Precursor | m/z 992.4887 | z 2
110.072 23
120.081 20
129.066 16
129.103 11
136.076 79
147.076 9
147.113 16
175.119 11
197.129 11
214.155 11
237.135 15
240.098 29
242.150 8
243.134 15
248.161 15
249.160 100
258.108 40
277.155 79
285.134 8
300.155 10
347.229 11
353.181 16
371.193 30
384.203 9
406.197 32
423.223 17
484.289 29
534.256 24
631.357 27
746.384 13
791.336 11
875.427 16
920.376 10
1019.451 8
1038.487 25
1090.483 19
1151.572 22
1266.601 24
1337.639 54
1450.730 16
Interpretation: YLEQIADLYEDFHVTK
Confidence in the match: high
Modified residues: none
Chemical formula: C92H134N20O29
Calculated monoisotopic mass: 1982.9626 Da
Matched intensity: 88%
Cleavages seen: 14 of 15
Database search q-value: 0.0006
Annotated peaks: 249.16 a2 | 136.08 imm Y | 277.16 b2 | 1337.64 y11 | 258.11 internal-EQ | 406.20 b3 | 371.19 internal-LEQ | 484.29 y4 | 240.10 internal-EQ-H2O | 631.36 y5 | 1038.49 y8 | 1266.60 y10 | 534.26 b4 | 110.07 imm H | 1151.57 y9 | 120.08 imm F | 875.43 y7 | 353.18 internal-LEQ-H2O | 1450.73 y12 | 147.11 y1 | 237.14 internal-HV | 248.16 y2 | 243.13 internal-LE | 746.38 y6 | 129.10 y1-H2O | 347.23 y3 | 214.16 internal-QI-CO | 300.16 internal-IAD | 384.20 internal-FHV | 285.13 internal-FH | 242.15 internal-QI

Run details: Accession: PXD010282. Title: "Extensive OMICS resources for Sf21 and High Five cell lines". Species listed for the study: Spodoptera frugiperda and Trichoplusia ni. The sample: strain: Sf21; material: cells; extract: tryptic peptides, high pH reversed-phase prefractionated; method: MaxQuant Andromeda peak list, HCD FTMS. Protease: trypsin. The peak lists were processed by MaxQuant, which moves fragments of known charge to their 1+ m/z.